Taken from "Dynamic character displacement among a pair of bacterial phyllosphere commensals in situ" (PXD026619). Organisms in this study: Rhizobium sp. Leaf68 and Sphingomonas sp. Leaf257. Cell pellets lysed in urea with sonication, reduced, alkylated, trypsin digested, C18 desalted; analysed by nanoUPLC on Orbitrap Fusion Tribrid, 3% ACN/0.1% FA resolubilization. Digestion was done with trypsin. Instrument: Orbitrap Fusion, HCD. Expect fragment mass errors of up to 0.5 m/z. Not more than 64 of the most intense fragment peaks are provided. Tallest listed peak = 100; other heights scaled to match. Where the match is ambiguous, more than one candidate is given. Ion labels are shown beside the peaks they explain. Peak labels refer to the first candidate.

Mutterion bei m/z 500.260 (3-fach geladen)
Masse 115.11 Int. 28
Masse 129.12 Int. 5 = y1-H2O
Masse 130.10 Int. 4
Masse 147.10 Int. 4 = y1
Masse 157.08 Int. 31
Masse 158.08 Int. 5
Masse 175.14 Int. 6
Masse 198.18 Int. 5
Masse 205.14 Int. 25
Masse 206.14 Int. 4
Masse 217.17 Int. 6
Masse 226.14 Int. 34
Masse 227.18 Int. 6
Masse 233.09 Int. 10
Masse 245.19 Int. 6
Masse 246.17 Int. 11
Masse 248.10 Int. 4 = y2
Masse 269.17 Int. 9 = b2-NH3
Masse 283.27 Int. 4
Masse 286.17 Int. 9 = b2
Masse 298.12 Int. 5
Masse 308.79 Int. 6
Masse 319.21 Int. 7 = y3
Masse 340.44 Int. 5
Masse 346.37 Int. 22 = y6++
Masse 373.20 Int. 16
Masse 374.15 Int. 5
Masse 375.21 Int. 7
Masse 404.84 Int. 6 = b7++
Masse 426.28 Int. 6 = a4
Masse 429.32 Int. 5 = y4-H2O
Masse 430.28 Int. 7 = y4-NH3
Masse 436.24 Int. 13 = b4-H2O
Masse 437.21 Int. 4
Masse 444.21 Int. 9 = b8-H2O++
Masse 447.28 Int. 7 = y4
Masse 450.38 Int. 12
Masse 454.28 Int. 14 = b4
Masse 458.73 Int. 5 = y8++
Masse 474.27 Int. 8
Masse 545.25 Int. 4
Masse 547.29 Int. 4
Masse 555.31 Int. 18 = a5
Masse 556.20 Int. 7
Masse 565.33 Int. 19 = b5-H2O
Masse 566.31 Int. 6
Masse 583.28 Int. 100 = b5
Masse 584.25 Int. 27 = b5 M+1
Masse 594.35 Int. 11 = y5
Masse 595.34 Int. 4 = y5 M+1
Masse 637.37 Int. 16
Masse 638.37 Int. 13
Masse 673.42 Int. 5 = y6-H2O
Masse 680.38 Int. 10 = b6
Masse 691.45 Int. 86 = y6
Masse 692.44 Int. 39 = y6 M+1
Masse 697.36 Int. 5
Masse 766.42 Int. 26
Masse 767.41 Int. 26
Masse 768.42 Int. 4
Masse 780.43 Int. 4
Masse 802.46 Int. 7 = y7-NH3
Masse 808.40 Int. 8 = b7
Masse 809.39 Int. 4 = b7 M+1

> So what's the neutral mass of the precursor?
M = (m/z − 1.00728) × 3 = 1497.758 Da.

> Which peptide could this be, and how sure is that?
ERPAEPQPFQATK [firm, 99%]

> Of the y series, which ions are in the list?
y1, y2, y3, y4, y5, y6 and y8.

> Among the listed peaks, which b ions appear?
b2, b4, b5, b6 and b7.

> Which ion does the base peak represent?
At m/z 583.28 the ion is b5, which denotes the first 5 residues (ERPAE), charge 1+.